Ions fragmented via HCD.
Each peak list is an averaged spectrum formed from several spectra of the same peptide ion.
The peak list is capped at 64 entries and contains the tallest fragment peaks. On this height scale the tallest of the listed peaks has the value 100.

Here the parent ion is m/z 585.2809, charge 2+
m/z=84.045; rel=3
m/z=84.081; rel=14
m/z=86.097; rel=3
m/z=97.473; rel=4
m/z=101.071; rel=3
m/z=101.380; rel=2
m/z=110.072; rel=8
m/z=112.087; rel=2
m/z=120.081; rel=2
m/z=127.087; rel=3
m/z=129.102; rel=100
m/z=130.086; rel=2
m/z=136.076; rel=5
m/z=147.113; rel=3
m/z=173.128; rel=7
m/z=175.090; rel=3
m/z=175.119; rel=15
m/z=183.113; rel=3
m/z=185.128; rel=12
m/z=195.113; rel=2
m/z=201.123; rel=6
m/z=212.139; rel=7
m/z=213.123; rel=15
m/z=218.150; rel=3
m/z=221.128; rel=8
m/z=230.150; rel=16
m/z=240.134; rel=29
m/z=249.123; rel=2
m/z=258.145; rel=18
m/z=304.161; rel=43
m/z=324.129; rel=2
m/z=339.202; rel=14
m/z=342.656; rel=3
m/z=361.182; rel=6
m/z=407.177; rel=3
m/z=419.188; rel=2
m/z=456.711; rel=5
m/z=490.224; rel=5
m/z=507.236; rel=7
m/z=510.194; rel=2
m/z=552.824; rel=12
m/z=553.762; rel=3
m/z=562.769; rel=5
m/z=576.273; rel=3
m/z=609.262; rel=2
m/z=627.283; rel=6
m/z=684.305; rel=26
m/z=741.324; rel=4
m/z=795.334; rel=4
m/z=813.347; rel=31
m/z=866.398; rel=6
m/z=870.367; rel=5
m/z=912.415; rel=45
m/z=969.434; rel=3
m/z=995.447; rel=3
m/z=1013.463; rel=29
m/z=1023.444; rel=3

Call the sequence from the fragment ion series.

The precursor sits at m/z 585.2809 with charge 2+, so the neutral mass is 1168.547 Da.

y ions read from the C-terminal end; the starting point is water plus a proton (19.018):
y1 175.119: +156.101 = R
y2 304.161: +129.042 = E
y3 419.188: +115.027 = D
y4 490.224: +71.036 = A
y5 627.283: +137.059 = H
y6 684.305: +57.022 = G
y7 813.347: +129.042 = E
y8 912.415: +99.068 = V
y9 1013.463: +101.048 = T
Between the last y ion and the whole peptide (MH+): 156.09 = maybe R, or G + V; order not shown

The b ions, taken from the N-terminus, build up from a proton (1.007):
b2 258.145: +257.138 = maybe E + K, or R + T; order not shown
b? 866.398: +608.253 = an open gap
b? 995.447: +129.049 = E
Delta (MH+ - H2O - last b): 156.10 = R

That gives <gap 156.09>TVEGHADER; these steps do not settle the rest.

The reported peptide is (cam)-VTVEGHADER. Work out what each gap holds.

(cam)-V accounts for the 156.09 gap (calc. 156.090).
The peptide's calculated mass is 1168.547 Da.

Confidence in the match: 99%
Peaks accounted for: 129.102 [a(1)], 912.415 [y(8)], 304.161 [y(2)], 813.347 [y(7)], 1013.463 [y(9)], 240.134 [b(2)-18], 684.305 [y(6)], 258.145 [b(2)], 230.150 [a(2)], 175.119 [y(1)], 339.202 [b(3)-18], 110.072 [imm(H)], 173.128 [TV-28 internal], 507.236 [y(9)^2], 866.398 [b(8)], 201.123 [TV internal], 627.283 [y(5)], 456.711 [y(8)^2], 490.224 [y(4)], 795.334 [y(7)-18], 576.273 [precursor-18^2], 407.177 [y(7)^2], 342.656 [y(6)^2], 84.045 [imm(E-18)], 995.447 [b(9)], 183.113 [TV-18 internal], 419.188 [y(3)], 324.129 [EGH internal], 112.087 [imm(R-17)]